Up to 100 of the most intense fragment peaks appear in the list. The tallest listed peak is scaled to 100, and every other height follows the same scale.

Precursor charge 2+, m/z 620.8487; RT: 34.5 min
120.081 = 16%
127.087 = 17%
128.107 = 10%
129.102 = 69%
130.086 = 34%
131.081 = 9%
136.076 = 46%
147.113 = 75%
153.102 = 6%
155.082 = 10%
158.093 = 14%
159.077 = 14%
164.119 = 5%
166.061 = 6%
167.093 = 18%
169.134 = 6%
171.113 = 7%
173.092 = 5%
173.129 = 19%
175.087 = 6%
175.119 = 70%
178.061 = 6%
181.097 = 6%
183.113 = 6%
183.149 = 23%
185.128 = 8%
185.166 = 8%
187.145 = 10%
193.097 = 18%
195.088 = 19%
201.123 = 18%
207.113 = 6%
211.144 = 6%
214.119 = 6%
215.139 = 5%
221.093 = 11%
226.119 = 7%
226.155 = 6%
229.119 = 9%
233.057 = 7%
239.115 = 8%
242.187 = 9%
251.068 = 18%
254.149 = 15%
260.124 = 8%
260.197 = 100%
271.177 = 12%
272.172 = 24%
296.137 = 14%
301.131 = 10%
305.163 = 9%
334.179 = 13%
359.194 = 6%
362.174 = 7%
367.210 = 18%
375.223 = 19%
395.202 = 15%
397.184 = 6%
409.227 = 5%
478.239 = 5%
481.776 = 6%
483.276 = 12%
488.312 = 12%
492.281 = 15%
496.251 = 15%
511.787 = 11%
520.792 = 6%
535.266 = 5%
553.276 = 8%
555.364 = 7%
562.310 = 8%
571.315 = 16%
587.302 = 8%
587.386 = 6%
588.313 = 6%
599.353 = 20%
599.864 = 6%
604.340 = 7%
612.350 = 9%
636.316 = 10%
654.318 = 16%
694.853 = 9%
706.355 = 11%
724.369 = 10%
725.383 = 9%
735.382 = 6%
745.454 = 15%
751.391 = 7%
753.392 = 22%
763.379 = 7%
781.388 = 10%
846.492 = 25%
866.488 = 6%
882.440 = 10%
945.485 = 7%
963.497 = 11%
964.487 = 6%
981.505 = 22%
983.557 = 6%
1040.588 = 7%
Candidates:
1) VTGHTSAVLDIK, probability 0.99
Modifications: none
Share of listed intensity explained: 48%
Bonds covered: 10 of 11
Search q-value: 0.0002
Protein match: Coronin (PTSG_01270, F2TZV2)
Protein's organism: Salpingoeca rosetta
Peak assignments: y1-H2O at 129.102; y1-NH3 at 130.086; y1 at 147.113; a2 at 173.129; b2-H2O at 183.113; b2 at 201.123; y2-H2O at 242.187; int TSA at 260.124; y2 at 260.197; int TGH at 296.137; int TSAV at 359.194; a4 at 367.210; y3 at 375.223; b4 at 395.202; int TGHT at 397.184; b5-H2O at 478.239; y9-H2O^2 at 483.276; y4 at 488.312; y9^2 at 492.281; b5 at 496.251; y10-H2O^2 at 511.787; y10^2 at 520.792; y11-H2O^2 at 562.310; y11^2 at 571.315; y5 at 587.386; b7-H2O at 636.316; b7 at 654.318; b8-H2O at 735.382; y7 at 745.454; b8 at 753.392; y8 at 846.492; b9 at 866.488; b10-H2O at 963.497; b10 at 981.505; y9 at 983.557; y10 at 1040.588

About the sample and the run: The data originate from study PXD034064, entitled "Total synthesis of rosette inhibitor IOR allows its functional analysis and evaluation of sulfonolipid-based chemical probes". Protease: trypsin.